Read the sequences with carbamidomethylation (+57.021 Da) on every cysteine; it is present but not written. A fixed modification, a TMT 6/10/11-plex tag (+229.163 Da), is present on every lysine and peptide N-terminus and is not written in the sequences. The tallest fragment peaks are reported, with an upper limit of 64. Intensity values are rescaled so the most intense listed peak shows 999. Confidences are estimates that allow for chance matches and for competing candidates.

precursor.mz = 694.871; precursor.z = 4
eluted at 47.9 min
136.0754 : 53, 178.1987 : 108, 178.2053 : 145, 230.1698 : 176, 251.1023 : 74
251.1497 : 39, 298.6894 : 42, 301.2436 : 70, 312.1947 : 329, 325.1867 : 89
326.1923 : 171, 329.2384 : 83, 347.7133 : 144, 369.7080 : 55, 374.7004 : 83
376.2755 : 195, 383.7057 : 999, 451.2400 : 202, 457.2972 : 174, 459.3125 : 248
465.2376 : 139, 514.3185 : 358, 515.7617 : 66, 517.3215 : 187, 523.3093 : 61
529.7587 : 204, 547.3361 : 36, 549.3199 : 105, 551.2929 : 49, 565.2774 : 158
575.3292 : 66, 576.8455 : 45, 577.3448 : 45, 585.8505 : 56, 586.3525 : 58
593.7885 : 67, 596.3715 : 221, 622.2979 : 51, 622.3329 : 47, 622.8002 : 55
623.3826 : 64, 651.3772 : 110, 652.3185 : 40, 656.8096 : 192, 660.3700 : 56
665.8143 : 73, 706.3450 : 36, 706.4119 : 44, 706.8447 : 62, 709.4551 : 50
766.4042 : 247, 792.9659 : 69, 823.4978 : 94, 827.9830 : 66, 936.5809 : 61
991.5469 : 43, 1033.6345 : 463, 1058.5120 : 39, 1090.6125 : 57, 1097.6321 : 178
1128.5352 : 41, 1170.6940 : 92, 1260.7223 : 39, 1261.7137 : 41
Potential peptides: {"VQGHDYEAGGSVIHPLNLHM[Oxidation]K": "99%"}
Elemental formula: C117[13C]8H196N32[15N]2O35S
Theoretical neutral mass: 2775.4532 Da
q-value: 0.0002
Protein match: Prenylcysteine oxidase 1 (Pcyox1, Q9CQF9)
Protein positions: 80-100
Taxon: Mus musculus
Order not shown by the fragments: V12-H14, P15-L18
Labelled peaks: 136.0754 [immonium Y], 230.1698 [whole tag], 251.1497 [internal-IH], 301.2436 [a1], 325.1867 [internal-PLN], 326.1923 [b4++], 329.2384 [b1], 374.7004 [b5-H2O++], 376.2755 [y1], 383.7057 [b5++], 457.2972 [b2], 459.3125 [y2-CH4SO], 465.2376 [b6++], 514.3185 [b3], 517.3215 [y7-CH4SO++], 523.3093 [y2], 529.7587 [b7++], 549.3199 [y7++], 565.2774 [b8++], 575.3292 [internal-PLNLH], 593.7885 [b9++], 596.3715 [y3-CH4SO], 622.2979 [b10++], 622.8002 [b10++ isotope], 623.3826 [a4], 651.3772 [b4], 656.8096 [b11-H2O++], 660.3700 [y3], 665.8143 [b11++], 706.3450 [b12-H2O++], 709.4551 [y4-CH4SO], 766.4042 [b5], 823.4978 [y5-CH4SO], 936.5809 [y6-CH4SO], 1033.6345 [y7-CH4SO], 1058.5120 [b7], 1097.6321 [y7], 1170.6940 [y8-CH4SO]

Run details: The analysed material came from Mus musculus. Sample conditions: run type: fraction series; material: liver; genotype: Hlcs floxed; time: 24 h fasted; tmt mix: eGFP-injected control and iCre-injected Hlcs liver knockout; fraction: 5. Enzymatic digestion was performed using trypsin. MS2 spectra: HCD, acquired on Orbitrap Fusion Lumos.